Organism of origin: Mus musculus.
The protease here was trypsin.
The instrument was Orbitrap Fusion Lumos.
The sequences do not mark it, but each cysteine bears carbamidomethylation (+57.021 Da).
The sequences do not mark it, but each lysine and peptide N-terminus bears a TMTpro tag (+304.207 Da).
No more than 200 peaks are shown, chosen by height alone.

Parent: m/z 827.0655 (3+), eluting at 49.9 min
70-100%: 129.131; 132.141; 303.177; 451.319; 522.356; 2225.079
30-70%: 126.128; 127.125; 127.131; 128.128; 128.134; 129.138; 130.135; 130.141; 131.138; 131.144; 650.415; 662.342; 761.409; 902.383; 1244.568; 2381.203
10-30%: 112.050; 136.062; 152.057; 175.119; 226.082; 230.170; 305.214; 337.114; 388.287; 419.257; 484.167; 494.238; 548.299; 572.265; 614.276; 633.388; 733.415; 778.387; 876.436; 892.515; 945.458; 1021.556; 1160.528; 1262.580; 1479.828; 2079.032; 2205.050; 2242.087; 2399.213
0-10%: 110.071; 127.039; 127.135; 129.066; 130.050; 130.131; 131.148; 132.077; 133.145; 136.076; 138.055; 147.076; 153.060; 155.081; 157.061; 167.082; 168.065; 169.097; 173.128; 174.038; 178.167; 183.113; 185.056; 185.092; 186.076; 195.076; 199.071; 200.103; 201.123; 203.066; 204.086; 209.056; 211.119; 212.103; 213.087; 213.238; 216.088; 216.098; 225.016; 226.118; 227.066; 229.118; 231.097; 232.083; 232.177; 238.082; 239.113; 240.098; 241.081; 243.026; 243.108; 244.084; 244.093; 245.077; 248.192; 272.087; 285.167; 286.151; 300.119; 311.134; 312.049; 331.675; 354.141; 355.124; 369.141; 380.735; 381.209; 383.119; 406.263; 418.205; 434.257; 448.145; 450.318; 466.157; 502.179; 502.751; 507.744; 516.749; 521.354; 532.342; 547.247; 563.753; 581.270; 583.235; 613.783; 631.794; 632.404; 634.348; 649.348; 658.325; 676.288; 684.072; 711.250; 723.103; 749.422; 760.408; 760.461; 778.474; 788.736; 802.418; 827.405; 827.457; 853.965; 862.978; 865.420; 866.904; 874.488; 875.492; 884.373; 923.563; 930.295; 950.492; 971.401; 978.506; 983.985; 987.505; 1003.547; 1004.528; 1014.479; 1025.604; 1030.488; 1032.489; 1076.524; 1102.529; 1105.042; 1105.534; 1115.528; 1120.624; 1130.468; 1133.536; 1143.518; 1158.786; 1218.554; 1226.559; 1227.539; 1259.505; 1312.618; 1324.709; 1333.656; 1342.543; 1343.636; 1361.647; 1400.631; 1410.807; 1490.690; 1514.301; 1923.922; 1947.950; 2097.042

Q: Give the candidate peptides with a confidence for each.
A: ESQESLKS[Phospho]PEEEDQR (confidence 99%)

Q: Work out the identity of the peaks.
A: 175.12: y1 | 303.18: y2 | 418.21: y3 | 547.25: y4 | 676.29: y5 | 902.38: y7 | 434.26: b1 | 649.35: b3 | 778.39: b4 | 865.42: b5 | 978.51: b6 | 1410.81: b7 | 285.17: y2-H2O | 286.15: y2-NH3 | 884.37: y7-H2O | 971.40: y8-H3PO4 | 802.42: y11-H3PO4^2+ | 1947.95: y14-H3PO4 | 1479.83: b8-H3PO4 | 2079.03: b13-H3PO4 | 406.26: a1 | 305.21: intact tag | 126.13: tag reporter | 127.13: tag reporter | 127.13: tag reporter | 127.14: tag reporter | 128.13: tag reporter | 128.13: tag reporter | 129.13: tag reporter | 129.14: tag reporter | 130.13: tag reporter | 130.14: tag reporter | 130.14: tag reporter | 131.14: tag reporter | 131.14: tag reporter | 131.15: tag reporter | 132.14: tag reporter | 133.15: tag reporter

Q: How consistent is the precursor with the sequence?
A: m/z (calc) = 827.0664; error = -1.0 ppm.

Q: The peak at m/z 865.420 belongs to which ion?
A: That's b5 at m/z 865.420, in other words the first 5 residues (ESQES), charge 1+.